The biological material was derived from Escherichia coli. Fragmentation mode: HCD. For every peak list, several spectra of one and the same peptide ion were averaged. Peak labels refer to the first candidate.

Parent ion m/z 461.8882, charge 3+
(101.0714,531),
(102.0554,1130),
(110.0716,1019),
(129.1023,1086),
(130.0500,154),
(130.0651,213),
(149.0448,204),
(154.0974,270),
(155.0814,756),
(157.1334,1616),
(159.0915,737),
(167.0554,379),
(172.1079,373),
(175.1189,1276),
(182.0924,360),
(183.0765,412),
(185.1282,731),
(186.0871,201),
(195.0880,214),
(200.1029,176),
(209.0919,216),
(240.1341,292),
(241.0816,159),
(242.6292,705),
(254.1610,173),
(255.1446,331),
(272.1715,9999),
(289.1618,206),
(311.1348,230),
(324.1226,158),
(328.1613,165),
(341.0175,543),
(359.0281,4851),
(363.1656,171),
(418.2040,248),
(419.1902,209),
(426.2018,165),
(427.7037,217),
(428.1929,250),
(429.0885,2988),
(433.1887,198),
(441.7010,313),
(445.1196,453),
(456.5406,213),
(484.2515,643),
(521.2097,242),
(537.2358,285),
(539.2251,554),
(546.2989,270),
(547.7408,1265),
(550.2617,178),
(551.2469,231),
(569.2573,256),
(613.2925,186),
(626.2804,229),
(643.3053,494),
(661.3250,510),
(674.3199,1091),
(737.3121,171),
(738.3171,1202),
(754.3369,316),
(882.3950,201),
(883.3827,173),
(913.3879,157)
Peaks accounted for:
175.1189,y1
272.1715,y2
484.2515,y4
242.6292,y4++
613.2925,y5
200.1029,b2
643.3053,b6
254.1610,y2-H2O
255.1446,y2-NH3
182.0924,b2-H2O
183.0765,b2-NH3
311.1348,b3-H2O
569.2573,b5-NH3
626.2804,b6-NH3
754.3369,b7-NH3
882.3950,b8-H2O
883.3827,b8-NH3
441.7010,b8-H2O++
547.7408,b10-H2O++
101.0714,a1
172.1079,a2
186.0871,internal GQ
102.0554,immonium E
What it could be:
* QAEKEGQEPDPR, 99%
Modifications: none
Elemental formula: C56H90N18O23
Explained intensity: 45%
Cleavages seen: 6 of 11
Species: Escherichia coli